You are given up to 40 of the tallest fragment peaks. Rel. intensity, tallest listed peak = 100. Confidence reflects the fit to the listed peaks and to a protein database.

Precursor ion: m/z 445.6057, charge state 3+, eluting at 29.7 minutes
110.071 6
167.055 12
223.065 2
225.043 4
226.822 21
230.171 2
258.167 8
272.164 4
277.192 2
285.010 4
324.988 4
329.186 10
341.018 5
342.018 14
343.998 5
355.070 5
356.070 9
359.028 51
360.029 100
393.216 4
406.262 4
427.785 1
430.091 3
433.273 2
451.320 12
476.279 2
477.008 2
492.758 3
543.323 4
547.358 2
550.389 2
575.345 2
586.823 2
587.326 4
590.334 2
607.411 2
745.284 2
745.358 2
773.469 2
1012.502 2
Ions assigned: {"110.071": "immonium H", "226.822": "y4 3+", "272.164": "b2 2+", "329.186": "b3 2+", "393.216": "b5 2+", "406.262": "b1", "451.320": "y1", "543.323": "b2", "550.389": "y2", "607.411": "y3"}
Peptide call: [TMTpro]-THNAGVK[TMTpro] (probable)
Modified residues: a TMTpro tag on the N-terminus and a TMTpro tag on K7
Theoretical neutral mass: 1333.7963 Da
Precursor mass error: -0.8 ppm
Neutral mass: 1333.795 Da
Residues whose order the peaks leave open: none

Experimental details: The proteins were cleaved with trypsin. Spectrometer: Orbitrap Fusion Lumos.